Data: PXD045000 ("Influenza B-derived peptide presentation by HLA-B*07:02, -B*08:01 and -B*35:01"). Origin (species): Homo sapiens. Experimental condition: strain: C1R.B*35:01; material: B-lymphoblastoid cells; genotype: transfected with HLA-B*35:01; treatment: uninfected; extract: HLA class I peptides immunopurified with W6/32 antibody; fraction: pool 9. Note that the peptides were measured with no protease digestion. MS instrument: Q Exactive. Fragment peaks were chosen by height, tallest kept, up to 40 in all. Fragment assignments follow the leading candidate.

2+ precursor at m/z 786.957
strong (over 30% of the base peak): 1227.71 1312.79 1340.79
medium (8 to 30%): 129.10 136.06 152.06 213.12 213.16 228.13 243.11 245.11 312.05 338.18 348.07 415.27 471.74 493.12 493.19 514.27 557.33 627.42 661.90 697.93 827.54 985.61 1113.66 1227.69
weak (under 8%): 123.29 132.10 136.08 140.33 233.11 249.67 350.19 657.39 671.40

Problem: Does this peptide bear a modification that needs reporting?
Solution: No.

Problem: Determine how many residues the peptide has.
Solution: Its length is 15 residues.

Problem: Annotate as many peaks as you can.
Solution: 233.11 -> y2 +VD; 415.27 -> b4; 627.42 -> b6 +LV; 827.54 -> b8 +SL; 985.61 -> b10 +SA; 1113.66 -> b11 +Q; 557.33 -> b11++; 1227.71 -> b12 +N; 1340.79 -> b13 +L; 213.12 -> b2-NH3; 661.90 -> b13-H2O++; 213.16 -> internal LV; 228.13 -> internal NL; 243.11 -> internal QN

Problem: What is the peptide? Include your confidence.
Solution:
1) KTGKLVSLSAQNLVD - 0.99

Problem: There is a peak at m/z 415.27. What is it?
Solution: The ion observed at m/z 415.27 is b4. It represents the first 4 residues (KTGK), charge 1+.

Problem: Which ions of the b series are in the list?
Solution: b4, b6, b8, b10, b11, b12 and b13.

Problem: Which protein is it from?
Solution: Cathepsin S (CTSS, P25774), residues 155 to 169.

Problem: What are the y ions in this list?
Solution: y2.